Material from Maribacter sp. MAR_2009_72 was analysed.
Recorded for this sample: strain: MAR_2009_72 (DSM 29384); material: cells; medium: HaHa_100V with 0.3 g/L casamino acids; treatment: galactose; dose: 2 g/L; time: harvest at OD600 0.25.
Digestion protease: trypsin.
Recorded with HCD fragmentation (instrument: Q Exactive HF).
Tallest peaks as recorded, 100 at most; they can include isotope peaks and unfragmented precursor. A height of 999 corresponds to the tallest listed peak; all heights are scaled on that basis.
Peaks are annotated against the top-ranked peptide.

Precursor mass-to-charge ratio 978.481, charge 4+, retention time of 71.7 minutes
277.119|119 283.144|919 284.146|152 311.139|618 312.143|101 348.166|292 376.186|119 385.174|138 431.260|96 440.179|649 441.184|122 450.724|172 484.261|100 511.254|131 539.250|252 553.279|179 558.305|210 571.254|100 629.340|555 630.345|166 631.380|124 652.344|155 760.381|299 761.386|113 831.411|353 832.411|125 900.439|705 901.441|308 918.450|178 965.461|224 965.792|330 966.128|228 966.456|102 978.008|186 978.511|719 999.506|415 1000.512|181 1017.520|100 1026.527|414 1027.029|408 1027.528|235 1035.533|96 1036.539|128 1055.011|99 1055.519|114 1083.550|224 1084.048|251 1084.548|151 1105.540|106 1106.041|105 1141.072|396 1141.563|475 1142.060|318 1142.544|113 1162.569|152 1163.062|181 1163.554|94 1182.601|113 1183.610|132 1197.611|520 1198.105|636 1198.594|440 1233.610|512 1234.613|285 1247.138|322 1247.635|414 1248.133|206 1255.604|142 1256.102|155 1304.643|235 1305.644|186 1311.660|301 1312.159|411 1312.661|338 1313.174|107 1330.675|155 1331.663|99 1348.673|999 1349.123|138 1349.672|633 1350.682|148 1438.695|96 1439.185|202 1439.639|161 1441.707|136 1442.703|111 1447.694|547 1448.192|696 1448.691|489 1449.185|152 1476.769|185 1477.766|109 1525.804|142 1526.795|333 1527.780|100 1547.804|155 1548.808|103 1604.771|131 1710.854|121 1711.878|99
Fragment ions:
* 900.439 = b9-H2O
* 1448.192 = y25²⁺ M+1
* 629.340 = b6
* 1447.694 = y25²⁺
* 1197.611 = b12-H2O
* 1233.610 = y11
* 1448.691 = y25²⁺ M+2
* 999.506 = b10-H2O
* 831.411 = b8
* 965.792 = y25³⁺ M+1
* 901.441 = b9-H2O M+1
* 760.381 = b7
* 348.166 = b3
* 1234.613 = y11 M+1
* 1304.643 = y12
* 966.128 = y25³⁺ M+2
* 965.461 = y25³⁺
* 558.305 = b5
* 1439.185 = y25-NH3²⁺
* 1305.644 = y12 M+1
* 1163.062 = y20²⁺ M+1
* 1000.512 = b10-H2O M+1
* 918.450 = b9
* 450.724 = b9-H2O²⁺
* 630.345 = b6 M+1
* 1256.102 = y21²⁺ M+1
* 1162.569 = y20²⁺
* 1449.185 = y25²⁺ M+3
* 1255.604 = y21²⁺
* 385.174 = int. PTGE
* 1441.707 = y13
* 1604.771 = y14
* 832.411 = b8 M+1
* 631.380 = y6
* 1055.519 = y18²⁺ M+1
* 761.386 = b7 M+1
* 1442.703 = y13 M+1
* 1105.540 = y19²⁺
* 1106.041 = y19²⁺ M+1
* 966.456 = y25³⁺ M+3
* 484.261 = int. PLAMA
* 571.254 = int. PTGEW
* 1017.520 = b10
* 1055.011 = y18²⁺
* 1438.695 = y25-H2O²⁺
* 1163.554 = y20²⁺ M+2
Putative IDs:
#1 [Gln->pyro-Glu]-QHVPLAMASVPTGEWNTYDIIYHAPEFNDEGGKIK (confidence 90%)
Modifications: cyclisation to pyroglutamate on the N-terminus
Formula: C178H260N44O54S
Bond coverage: 16 of 34
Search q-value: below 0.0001
Observed mass: 3909.895 Da
Order not shown by the fragments: Q1-V3, P4-L5, P11-E14, Y18-I21, P25-D29, E30-K35